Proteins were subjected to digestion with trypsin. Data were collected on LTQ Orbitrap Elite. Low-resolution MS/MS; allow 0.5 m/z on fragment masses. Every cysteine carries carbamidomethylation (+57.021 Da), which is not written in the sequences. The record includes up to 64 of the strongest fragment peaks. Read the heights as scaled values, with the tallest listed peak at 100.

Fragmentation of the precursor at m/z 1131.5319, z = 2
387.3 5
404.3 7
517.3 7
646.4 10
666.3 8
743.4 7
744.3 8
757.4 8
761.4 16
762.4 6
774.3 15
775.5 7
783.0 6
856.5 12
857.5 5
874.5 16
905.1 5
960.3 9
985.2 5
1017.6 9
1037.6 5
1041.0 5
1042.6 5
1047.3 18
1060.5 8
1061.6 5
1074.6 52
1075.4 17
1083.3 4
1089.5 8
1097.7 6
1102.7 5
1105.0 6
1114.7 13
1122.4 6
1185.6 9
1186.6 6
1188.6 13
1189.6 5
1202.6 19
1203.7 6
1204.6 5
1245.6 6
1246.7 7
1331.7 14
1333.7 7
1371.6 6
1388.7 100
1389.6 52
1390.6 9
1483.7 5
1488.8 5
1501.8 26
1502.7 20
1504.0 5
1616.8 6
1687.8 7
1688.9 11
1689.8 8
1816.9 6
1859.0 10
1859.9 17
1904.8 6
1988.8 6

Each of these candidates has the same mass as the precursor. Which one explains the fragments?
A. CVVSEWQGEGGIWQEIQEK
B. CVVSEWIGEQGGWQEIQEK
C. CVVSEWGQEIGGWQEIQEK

CVVSEWIGEQGGWQEIQEK, listed as B. b and y ions matched in the spectrum: 14 for A, 22 for B and 17 for C.

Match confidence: 0.99
Matched peaks: 1388.7: y12; 1074.6: y9; 1389.6: y12 13C; 1501.8: y13; 1502.7: y13 13C; 1202.6: y10; 1075.4: y9 13C; 761.4: b6; 874.5: b7; 774.3: y6; 1331.7: y11; 1188.6: b10; 856.5: b7-H2O; 1859.0: b16; 646.4: y5; 1185.6: y10-NH3; 1017.6: y8; 960.3: y7; 1060.5: b9; 757.4: y6-NH3; 666.3: y11++; 743.4: b6-H2O; 775.5: y6 13C; 1687.8: y14; 404.3: y3; 517.3: y4; 1245.6: b11; 762.4: b6 13C; 1616.8: b14; 1203.7: y10 13C; 1186.6: y10-NH3 13C; 1816.9: y15; 1042.6: b9-H2O; 1061.6: b9 13C; 1189.6: b10 13C; 387.3: y3-NH3; 1488.8: b13; 1483.7: y13-H2O